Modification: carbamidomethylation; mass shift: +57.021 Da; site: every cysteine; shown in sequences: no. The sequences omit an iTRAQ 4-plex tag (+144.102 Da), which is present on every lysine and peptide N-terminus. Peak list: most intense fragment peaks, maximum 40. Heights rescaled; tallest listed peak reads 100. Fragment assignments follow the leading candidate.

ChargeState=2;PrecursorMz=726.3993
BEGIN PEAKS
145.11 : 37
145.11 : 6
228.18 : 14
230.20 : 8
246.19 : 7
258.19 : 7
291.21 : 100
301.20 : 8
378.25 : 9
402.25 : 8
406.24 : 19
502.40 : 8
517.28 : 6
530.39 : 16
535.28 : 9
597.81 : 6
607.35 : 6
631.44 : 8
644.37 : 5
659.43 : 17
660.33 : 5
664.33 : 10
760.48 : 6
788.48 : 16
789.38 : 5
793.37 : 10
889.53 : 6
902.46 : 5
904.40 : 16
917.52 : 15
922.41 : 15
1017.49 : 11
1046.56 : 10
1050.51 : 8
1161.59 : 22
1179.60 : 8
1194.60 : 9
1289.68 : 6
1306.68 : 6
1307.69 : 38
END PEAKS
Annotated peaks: 291.21 (y1+ +K) | 406.24 (y2+ +D) | 535.28 (y3+ +E) | 664.33 (y4+ +E) | 793.37 (y5+ +E) | 922.41 (y6+ +E) | 1194.60 (y7+ +K) | 597.81 (y7++) | 258.19 (b1+ +L) | 530.39 (b2+ +K) | 659.43 (b3+ +E) | 788.48 (b4+ +E) | 917.52 (b5+ +E) | 1046.56 (b6+ +E) | 1161.59 (b7+ +D) | 517.28 (y3-H2O+) | 904.40 (y6-H2O+) | 230.20 (a1+) | 502.40 (a2+) | 631.44 (a3+) | 760.48 (a4+) | 889.53 (a5+) | 402.25 (KE internal) | 660.33 (KEEE internal) | 145.11 (cleaved tag)
Match: LKEEEEDK (prob. 99%)
Mods: only the fixed ones; Formula: C54[13C]9H106N13[15N]3O22; Mass error: -2.8 ppm; Backbone bonds with an ion: 7 of 7; Protein: Calreticulin (Calr, P14211); Position in protein: 367-374; Species: Mus musculus; Precursor neutral mass: 1450.784 Da

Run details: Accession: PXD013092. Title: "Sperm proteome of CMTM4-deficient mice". The origin of the sample is Mus musculus. Conditions of this sample: material: sperm; itraq mix: Cmtm4 knockout and wild type. Enzyme: trypsin. For these measurements the instrument was Q Exactive.